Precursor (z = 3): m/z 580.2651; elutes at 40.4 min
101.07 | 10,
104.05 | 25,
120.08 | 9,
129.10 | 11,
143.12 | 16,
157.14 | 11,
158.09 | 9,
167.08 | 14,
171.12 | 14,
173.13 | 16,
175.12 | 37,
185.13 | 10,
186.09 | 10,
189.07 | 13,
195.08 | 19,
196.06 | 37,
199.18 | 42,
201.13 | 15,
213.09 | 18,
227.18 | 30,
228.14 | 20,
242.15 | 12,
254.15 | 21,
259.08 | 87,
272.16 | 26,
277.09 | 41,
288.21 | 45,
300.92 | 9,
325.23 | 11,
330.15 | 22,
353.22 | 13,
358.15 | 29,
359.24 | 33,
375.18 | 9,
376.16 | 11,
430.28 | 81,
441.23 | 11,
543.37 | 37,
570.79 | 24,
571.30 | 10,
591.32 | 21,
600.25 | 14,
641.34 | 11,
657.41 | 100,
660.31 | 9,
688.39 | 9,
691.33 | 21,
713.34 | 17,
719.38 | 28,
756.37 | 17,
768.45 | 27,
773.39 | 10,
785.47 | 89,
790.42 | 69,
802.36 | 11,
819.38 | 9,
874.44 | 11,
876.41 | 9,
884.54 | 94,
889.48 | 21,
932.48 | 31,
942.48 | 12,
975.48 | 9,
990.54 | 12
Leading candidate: MGADFQM[Oxidation]SVDSIHER
Confidence in the match: 0.90
Modified residues: oxidation on M7 | Chemical formula: C71H111N21O26S2 | Precursor error: +16.3 ppm | Explained intensity: 10% | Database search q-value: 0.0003 | Residues whose order the peaks leave open: M1-G2, A3-M7, S8-V9, S11-I12, H13-E14
Labelled peaks:
101.07 | 10 "Q immonium",
104.05 | 25 "M immonium",
120.08 | 9 "F immonium",
129.10 | 11 "none",
143.12 | 16 "none",
157.14 | 11 "none",
158.09 | 9 "y1-NH3",
167.08 | 14 "none",
171.12 | 14 "none",
173.13 | 16 "none",
175.12 | 37 "y1",
185.13 | 10 "none",
186.09 | 10 "none",
189.07 | 13 "b2",
195.08 | 19 "none",
196.06 | 37 "none",
199.18 | 42 "none",
201.13 | 15 "none",
213.09 | 18 "none",
227.18 | 30 "none",
228.14 | 20 "none",
242.15 | 12 "none",
254.15 | 21 "none",
259.08 | 87 "none",
272.16 | 26 "none",
277.09 | 41 "none",
288.21 | 45 "none",
300.92 | 9 "none",
325.23 | 11 "none",
330.15 | 22 "none",
353.22 | 13 "none",
358.15 | 29 "none",
359.24 | 33 "none",
375.18 | 9 "none",
376.16 | 11 "none",
430.28 | 81 "none",
441.23 | 11 "y3",
543.37 | 37 "none",
570.79 | 24 "none",
571.30 | 10 "none",
591.32 | 21 "none",
600.25 | 14 "none",
641.34 | 11 "y5",
657.41 | 100 "none",
660.31 | 9 "none",
688.39 | 9 "none",
691.33 | 21 "none",
713.34 | 17 "none",
719.38 | 28 "none",
756.37 | 17 "y6",
768.45 | 27 "none",
773.39 | 10 "none",
785.47 | 89 "none",
790.42 | 69 "none",
802.36 | 11 "none",
819.38 | 9 "none",
874.44 | 11 "none",
876.41 | 9 "none",
884.54 | 94 "none",
889.48 | 21 "none",
932.48 | 31 "none",
942.48 | 12 "y8",
975.48 | 9 "none",
990.54 | 12 "none"
Another precursor seems to contribute: EM[Oxidation]VQNIAALR/2 at m/z 580.82, with b2 (277.09) | y2 (288.21) | y3 (359.24) | b3 (376.16) | y4 (430.28) | y5 (543.37) | y6 (657.41) | y7 (785.47) | y8 (884.54)

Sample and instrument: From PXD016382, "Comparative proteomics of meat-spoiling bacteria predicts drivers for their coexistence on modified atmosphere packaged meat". Protease for the digest: trypsin. Data were collected with HCD fragmentation on Q Exactive HF-X.